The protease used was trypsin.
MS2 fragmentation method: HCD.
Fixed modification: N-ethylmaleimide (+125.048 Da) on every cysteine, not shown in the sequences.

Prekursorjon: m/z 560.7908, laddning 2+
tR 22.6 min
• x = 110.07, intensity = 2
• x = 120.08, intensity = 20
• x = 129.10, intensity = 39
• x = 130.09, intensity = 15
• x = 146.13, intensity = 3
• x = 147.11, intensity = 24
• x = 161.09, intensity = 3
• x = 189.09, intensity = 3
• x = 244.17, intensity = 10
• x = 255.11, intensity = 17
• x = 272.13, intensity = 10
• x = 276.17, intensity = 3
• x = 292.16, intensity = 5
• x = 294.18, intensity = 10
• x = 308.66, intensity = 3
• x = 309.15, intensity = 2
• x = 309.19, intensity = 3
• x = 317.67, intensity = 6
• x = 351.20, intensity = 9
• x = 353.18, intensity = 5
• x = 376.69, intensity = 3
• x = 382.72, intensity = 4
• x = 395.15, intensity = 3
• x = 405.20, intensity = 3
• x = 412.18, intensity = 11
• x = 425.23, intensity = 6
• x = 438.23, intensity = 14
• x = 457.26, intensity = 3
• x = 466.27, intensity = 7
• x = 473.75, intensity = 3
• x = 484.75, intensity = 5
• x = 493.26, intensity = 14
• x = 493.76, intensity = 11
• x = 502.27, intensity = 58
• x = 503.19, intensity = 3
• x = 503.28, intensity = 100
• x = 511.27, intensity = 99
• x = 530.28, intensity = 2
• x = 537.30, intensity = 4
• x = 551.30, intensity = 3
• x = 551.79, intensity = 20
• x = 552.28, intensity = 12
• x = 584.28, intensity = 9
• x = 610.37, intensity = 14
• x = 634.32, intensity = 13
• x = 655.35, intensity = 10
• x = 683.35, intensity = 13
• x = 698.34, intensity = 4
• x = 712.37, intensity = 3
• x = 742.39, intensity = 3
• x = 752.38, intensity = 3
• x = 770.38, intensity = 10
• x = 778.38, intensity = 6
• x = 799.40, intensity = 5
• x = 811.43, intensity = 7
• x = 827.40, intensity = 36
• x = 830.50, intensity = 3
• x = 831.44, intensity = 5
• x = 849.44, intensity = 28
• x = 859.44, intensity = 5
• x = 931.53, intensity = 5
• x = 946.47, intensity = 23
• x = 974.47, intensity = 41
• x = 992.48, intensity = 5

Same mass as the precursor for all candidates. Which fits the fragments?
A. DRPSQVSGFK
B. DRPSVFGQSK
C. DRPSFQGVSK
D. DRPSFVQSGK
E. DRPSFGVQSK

The answer is A.

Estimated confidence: 99%
Annotation:
- 120.08: immonium F
- 129.10: y1-H2O
- 130.09: y1-NH3
- 147.11: y1
- 255.11: b2-NH3
- 272.13: b2
- 276.17: y2-H2O
- 294.18: y2
- 351.20: y3
- 376.69: b7-H2O^2+
- 405.20: b8-H2O^2+
- 425.23: y8^2+
- 438.23: y4
- 503.28: y9^2+
- 537.30: y5
- 551.79: precursor-H2O^2+
- 552.28: precursor-NH3^2+
- 584.28: b5
- 655.35: a6
- 683.35: b6
- 742.39: a7
- 752.38: y7
- 770.38: b7
- 799.40: a8
- 827.40: b8
- 831.44: y8-H2O
- 849.44: y8
- 946.47: a9
- 974.47: b9